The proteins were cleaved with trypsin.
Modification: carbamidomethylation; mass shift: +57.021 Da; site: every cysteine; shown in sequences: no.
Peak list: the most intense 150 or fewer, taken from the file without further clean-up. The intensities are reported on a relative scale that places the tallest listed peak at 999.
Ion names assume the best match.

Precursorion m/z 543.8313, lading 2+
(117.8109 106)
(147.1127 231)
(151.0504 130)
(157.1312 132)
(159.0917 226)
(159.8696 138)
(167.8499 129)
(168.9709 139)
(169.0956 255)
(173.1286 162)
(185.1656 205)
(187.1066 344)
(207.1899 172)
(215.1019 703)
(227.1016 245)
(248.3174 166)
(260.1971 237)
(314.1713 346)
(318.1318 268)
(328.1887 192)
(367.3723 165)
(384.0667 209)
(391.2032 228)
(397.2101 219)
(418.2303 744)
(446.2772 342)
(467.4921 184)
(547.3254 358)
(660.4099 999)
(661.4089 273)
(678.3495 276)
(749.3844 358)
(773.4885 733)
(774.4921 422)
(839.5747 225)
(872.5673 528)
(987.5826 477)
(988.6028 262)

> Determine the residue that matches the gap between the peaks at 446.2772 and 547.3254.
The interval measures 101.0482 and matches threonine (T), residue mass 101.0477.

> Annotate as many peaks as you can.
147.1127,y1 +K
260.1971,y2 +L
446.2772,y3 +W
547.3254,y4 +T
660.4099,y5 +L
773.4885,y6 +L
872.5673,y7 +V
987.5826,y8 +D
215.1019,b2 +VD
314.1713,b3 +V
187.1066,a2
328.1887,internal DVL
159.0917,Imm-W
661.4089,y5 isotope
774.4921,y6 isotope

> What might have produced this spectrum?
VDVLLTWLK
ID confidence: almost certain, 99%

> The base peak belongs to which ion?
What appears at m/z 660.4099 is y5, namely the last 5 residues (LTWLK), charge 1+.

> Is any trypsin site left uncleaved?
No site was missed.